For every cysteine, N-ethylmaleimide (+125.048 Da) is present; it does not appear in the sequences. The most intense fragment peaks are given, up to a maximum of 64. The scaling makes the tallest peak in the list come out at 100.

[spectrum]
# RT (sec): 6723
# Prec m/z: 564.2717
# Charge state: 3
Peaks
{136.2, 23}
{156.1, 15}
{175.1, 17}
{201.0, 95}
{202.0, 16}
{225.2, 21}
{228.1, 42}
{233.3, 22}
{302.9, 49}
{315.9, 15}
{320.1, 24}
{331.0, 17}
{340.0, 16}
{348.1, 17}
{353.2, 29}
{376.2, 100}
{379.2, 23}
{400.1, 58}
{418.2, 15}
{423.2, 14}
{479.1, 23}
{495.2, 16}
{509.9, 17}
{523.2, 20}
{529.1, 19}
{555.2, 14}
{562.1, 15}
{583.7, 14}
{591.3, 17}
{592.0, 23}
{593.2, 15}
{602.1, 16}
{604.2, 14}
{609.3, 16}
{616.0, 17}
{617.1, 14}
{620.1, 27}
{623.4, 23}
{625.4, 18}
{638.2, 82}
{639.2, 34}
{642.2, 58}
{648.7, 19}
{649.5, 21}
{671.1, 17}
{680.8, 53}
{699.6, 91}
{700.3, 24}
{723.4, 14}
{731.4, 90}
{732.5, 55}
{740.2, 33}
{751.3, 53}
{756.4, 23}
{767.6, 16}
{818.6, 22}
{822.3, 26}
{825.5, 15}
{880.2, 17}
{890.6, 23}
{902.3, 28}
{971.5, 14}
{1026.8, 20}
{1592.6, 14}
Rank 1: CFFDIAINNQPAGR
ID confidence: 99%
Modifications: only the fixed ones
Theoretical neutral mass: 1689.7933 Da
Bonds covered: 10 of 13
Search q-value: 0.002
Identified fragments: 175.1 is y1, 302.9 is y3, 400.1 is y4, 642.2 is y6, 756.4 is y7, 376.2 is b2, 523.2 is b3, 638.2 is b4, 751.3 is b5, 822.3 is b6, 620.1 is b4-H2O, 201.0 is a1, 348.1 is a2, 495.2 is a3, 639.2 is b4 13C

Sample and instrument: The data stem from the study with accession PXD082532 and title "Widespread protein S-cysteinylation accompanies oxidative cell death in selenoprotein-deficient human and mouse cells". The study's record names Homo sapiens and Mus musculus. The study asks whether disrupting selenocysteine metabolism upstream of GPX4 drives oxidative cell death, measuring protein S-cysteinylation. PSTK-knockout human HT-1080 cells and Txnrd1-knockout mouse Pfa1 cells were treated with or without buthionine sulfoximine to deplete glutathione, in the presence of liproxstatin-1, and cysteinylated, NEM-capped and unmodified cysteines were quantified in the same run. Sample conditions: extract: in-gel tryptic digest. For digestion, trypsin was used. The peptide ions were fragmented by HCD; the mass spectrometer was Orbitrap Fusion Lumos. Fragment masses are of low resolution, good to about 0.5 m/z.